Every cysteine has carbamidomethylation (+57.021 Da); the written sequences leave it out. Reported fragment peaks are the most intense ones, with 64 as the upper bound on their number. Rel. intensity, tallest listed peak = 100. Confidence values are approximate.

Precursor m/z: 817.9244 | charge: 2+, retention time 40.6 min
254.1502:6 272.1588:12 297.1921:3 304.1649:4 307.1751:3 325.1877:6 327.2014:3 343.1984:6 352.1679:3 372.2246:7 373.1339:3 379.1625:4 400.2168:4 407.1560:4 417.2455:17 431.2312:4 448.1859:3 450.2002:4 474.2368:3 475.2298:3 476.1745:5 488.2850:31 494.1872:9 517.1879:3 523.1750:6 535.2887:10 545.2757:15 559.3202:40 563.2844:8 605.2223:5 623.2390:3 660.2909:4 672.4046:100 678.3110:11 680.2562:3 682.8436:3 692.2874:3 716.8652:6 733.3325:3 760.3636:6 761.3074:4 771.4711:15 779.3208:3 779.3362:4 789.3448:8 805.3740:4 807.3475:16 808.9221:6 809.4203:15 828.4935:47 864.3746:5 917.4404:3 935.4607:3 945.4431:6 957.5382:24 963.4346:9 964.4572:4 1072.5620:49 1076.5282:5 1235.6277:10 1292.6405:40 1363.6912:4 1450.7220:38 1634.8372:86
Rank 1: LASAGYDEGVLAALER
Match confidence: 0.99
Close rivals: none
Modifications: none; Chemical formula: C71H115N19O25; Precursor mass error: +1.9 ppm; Explained intensity: 87%; Backbone bonds with an ion: 13 of 15; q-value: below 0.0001; Protein: DNA primase (dnaG, A0A0H3CCD7); Residues: 539-554
Fragment ions:
254.1502  b3-H2O
272.1588  b3
304.1649  y2
325.1877  b4-H2O
343.1984  b4
372.2246  a5
379.1625  internal-SAGY
400.2168  b5
407.1560  internal-AGYD
417.2455  y3
488.2850  y4
535.2887  a6
545.2757  b6-H2O
559.3202  y5
563.2844  b6
660.2909  b7-H2O
672.4046  y6
678.3110  b7
716.8652  y14-H2O^2
771.4711  y7
789.3448  b8-H2O
807.3475  b8
808.9221  precursor-H2O^2
809.4203  precursor-NH3^2
828.4935  y8
864.3746  b9
945.4431  b10-H2O
957.5382  y9
963.4346  b10
1072.5620  y10
1076.5282  b11
1235.6277  y11
1292.6405  y12
1363.6912  y13
1450.7220  y14
1634.8372  precursor

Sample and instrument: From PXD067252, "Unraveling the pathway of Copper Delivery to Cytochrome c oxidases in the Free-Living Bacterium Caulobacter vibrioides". Sample source (organism): Caulobacter vibrioides NA1000. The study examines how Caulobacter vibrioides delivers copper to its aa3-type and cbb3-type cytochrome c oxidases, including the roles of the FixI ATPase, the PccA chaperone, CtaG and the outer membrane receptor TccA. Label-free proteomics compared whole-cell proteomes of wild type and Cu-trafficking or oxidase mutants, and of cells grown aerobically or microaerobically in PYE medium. Sample conditions: strain: NA1000; material: whole cells. The protease here was trypsin. Spectra were acquired on timsTOF Pro.